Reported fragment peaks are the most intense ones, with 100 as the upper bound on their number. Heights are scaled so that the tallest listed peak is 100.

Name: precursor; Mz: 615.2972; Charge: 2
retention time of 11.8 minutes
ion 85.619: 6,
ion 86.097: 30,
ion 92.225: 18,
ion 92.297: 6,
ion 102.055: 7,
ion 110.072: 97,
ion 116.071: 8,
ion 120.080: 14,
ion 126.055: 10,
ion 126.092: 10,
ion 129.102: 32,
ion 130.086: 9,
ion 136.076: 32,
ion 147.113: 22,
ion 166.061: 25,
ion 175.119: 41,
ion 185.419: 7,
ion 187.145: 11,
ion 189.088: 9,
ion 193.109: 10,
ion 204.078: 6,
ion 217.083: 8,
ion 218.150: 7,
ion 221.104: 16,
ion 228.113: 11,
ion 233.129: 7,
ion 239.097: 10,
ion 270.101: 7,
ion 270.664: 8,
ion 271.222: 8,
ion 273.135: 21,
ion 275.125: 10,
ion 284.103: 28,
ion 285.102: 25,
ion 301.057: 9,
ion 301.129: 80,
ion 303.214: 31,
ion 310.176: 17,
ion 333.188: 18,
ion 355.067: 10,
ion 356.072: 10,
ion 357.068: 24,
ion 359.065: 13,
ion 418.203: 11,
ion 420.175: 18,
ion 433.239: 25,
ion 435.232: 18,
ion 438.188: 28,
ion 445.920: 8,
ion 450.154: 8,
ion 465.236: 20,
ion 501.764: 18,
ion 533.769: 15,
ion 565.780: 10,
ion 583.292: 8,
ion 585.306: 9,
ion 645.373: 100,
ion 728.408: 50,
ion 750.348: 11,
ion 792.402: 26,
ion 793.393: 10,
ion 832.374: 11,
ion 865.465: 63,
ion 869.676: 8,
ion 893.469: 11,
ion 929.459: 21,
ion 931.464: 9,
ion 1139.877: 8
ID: YHHM[Oxidation]PIPYR, firm, 99%
PTMs: oxidation on M4; Theoretical neutral mass: 1228.5811 Da; Mass error: -1.1 ppm; Matched intensity: 57%; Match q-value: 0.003; Protein: Cuticular protein 49Ac, isoform C (Cpr49Ac, Q7JR69); Protein's organism: Drosophila melanogaster; Precursor neutral mass: 1228.580 Da
Annotation:
86.097 → imm. L/I
110.072 → imm. H
136.076 → imm. Y
175.119 → y1
273.135 → a2
275.125 → int. HH
285.102 → int. HM[Oxidation]
301.129 → b2
418.203 → y3-NH3
420.175 → b3-H2O
433.239 → y7-CH4SO^2
435.232 → y3
438.188 → b3
465.236 → y7^2
501.764 → y8-CH4SO^2
533.769 → y8^2
645.373 → y5
728.408 → y6-CH4SO
792.402 → y6
865.465 → y7-CH4SO
929.459 → y7

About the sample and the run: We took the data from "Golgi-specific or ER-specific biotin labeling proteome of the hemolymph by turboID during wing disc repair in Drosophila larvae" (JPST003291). The sample was taken from Drosophila melanogaster. The study asks which fat body-derived humoral proteins, secreted through the Golgi, support wing imaginal disc repair in Drosophila larvae. Golgi-targeted (Mgat2-V5-TurboID), ER-targeted (BirA*G3-ER) or cytosolic (V5-TurboID) biotin ligases were expressed in the fat body. Biotinylated hemolymph proteins were profiled at 0 h and 6 h after genetic wing disc ablation, or without ablation, in three biological replicates. Sample details: material: larval hemolymph; genotype: fat body Mgat2-V5-TurboID (Golgi-targeted); treatment: wing disc ablation. Cleaved with trypsin. Instrument: Q Exactive, HCD.